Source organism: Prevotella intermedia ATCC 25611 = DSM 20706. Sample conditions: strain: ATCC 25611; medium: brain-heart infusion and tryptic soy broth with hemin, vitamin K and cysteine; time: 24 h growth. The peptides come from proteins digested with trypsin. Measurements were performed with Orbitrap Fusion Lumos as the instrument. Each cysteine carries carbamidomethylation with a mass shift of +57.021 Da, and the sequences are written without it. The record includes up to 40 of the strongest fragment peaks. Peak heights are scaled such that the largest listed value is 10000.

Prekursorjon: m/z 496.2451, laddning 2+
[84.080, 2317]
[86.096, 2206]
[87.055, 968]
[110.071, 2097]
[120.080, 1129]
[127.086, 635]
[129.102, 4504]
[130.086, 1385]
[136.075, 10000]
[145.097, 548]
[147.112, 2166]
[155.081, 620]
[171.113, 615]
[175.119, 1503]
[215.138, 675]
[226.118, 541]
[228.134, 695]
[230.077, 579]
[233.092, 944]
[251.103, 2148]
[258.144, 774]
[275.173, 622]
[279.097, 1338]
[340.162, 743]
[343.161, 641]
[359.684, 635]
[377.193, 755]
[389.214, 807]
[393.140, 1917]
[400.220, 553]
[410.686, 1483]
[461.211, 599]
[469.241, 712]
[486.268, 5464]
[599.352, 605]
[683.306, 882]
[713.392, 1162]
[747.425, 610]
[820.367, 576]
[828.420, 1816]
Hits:
#1 YDNLPNQK (99%)
Formula: C43H66N12O15
Calculated mass: 990.4771 Da
Mass error: -1.4 ppm
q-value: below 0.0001
Order not shown by the fragments: none
Peak annotations:
* 136.075 = immonium Y
* 486.268 = y4
* 129.102 = y1-H2O
* 84.080 = immonium K-NH3
* 86.096 = immonium L/I
* 147.112 = y1
* 251.103 = a2
* 393.140 = b3
* 828.420 = y7
* 130.086 = y1-NH3
* 279.097 = b2
* 713.392 = y6
* 87.055 = immonium N
* 389.214 = y3
* 258.144 = y2-NH3
* 340.162 = int. PNQ
* 469.241 = y4-NH3
* 228.134 = int. NL
* 343.161 = int. DNL
* 275.173 = y2
* 599.352 = y5
* 230.077 = int. DN